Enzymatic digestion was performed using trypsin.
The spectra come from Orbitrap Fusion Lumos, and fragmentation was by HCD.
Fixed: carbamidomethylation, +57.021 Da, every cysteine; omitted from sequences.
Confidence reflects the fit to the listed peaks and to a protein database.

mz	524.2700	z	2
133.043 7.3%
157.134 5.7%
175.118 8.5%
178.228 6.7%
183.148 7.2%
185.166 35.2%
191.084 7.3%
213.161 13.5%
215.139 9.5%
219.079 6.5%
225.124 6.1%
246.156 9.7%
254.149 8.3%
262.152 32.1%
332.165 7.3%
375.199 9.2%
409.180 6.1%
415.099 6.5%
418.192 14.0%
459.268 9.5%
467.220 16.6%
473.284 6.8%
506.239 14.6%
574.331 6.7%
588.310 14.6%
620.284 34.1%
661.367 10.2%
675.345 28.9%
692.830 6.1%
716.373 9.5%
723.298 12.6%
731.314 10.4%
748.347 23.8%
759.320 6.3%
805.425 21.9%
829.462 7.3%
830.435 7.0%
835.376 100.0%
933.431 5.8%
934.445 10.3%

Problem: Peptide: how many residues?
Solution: Residue count: 9.

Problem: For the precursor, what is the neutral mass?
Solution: 1046.525 Da, i.e. (m/z − 1.00728) × 2.

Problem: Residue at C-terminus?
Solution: R, arginine.

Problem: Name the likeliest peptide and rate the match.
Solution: LVCSELNGR [99%]

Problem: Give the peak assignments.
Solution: {"imm C(cam)": 133.043, "y1": 175.118, "a2": 185.166, "b2": 213.161, "y7++": 418.192, "y4": 459.268, "y5": 588.310, "y6": 675.345, "y7": 835.376, "y8": 934.445}
Further peaks fit a co-eluting peptide: EGLQNMEAR [z=2] - y2 246.156, y3 375.199, y4 506.239, y5 620.284, y6 748.347